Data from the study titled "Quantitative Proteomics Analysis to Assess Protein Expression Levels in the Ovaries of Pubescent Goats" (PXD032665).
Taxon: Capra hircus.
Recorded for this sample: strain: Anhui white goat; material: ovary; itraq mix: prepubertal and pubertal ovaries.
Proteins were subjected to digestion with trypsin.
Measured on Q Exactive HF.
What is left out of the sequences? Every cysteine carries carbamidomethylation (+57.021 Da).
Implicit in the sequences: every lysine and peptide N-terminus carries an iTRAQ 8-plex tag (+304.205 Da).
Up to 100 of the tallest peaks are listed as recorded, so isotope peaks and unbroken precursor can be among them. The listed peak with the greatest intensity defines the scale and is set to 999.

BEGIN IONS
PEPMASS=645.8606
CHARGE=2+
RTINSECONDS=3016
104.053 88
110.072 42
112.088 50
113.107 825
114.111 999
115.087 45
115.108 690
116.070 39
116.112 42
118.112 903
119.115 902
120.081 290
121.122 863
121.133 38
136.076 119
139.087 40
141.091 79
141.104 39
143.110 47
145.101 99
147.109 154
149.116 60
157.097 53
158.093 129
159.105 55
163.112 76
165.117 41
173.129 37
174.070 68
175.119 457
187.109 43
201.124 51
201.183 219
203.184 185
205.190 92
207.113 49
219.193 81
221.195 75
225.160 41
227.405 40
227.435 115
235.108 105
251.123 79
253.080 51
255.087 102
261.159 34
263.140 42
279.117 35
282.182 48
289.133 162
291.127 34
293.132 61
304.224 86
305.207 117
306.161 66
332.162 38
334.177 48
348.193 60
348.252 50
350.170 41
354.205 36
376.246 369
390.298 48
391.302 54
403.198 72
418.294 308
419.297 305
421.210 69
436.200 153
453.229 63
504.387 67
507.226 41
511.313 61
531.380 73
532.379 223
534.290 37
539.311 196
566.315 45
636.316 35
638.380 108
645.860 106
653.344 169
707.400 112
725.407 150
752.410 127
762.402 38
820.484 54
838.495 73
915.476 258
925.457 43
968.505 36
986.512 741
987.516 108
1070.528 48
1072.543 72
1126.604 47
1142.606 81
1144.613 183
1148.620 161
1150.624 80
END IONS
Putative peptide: AYVSLFMR
Posterior probability: 0.99
Modifications: only the fixed ones | Chemical formula: C53[13C]7H95N14[15N]O14S | Theoretical neutral mass: 1289.7109 Da | Precursor neutral mass: 1289.707 Da | Order taken from the database: none
Explained peaks: 104.053 is imm. M | 112.088 is imm. R-NH3 | 113.107 is reporter ion | 114.111 is reporter ion | 115.108 is reporter ion | 116.112 is reporter ion | 118.112 is reporter ion | 119.115 is reporter ion | 121.122 is reporter ion | 136.076 is imm. Y | 158.093 is y1-NH3 | 175.119 is y1 | 289.133 is y2-NH3 | 306.161 is y2 | 332.162 is internal YVS-H2O | 348.193 is internal SLF | 348.252 is a1 | 350.170 is internal YVS | 376.246 is b1 | 436.200 is y3-NH3 | 453.229 is y3 | 511.313 is a2 | 539.311 is b2 | 566.315 is y4 | 636.316 is y5-NH3 | 638.380 is b3 | 645.860 is precursor++ | 653.344 is y5 | 707.400 is b4-H2O | 725.407 is b4 | 752.410 is y6 | 820.484 is b5-H2O | 838.495 is b5 | 915.476 is y7